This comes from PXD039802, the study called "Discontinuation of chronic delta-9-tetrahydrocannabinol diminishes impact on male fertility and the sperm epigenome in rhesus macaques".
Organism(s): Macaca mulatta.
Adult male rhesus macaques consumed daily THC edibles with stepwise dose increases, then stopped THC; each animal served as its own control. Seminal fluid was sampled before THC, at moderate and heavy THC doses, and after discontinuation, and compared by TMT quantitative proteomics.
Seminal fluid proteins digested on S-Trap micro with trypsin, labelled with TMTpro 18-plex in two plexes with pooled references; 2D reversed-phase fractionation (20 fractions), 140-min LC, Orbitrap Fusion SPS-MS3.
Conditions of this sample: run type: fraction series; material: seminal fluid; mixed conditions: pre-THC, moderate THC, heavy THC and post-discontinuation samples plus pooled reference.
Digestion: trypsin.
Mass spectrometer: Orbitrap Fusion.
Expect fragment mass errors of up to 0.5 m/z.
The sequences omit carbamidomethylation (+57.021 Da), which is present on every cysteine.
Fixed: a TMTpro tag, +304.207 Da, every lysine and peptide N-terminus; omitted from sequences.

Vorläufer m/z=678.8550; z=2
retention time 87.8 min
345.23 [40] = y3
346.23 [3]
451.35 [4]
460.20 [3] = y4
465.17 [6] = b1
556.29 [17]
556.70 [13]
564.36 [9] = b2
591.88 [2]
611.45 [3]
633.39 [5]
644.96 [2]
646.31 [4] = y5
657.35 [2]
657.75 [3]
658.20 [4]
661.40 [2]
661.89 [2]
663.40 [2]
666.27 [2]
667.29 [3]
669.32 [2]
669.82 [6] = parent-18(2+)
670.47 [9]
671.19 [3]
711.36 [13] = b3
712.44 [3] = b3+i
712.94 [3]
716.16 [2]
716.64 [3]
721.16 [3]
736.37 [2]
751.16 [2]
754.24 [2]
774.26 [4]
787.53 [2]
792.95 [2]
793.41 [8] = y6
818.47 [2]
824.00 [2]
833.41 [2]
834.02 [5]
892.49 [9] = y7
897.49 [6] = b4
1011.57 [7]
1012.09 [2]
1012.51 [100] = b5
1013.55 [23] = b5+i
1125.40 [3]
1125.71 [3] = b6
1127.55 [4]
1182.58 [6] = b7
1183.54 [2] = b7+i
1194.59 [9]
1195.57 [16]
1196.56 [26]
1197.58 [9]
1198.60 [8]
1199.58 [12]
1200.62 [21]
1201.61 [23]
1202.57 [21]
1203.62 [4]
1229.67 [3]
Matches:
- CVFWDLGR (0.99)
Mods: only the fixed ones; Elemental formula: C56[13C]7H94N14[15N]2O15S; Monoisotopic mass: 1355.6981 Da; Cleavages seen: 7 of 7; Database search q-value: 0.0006; Neutral mass: 1355.695 Da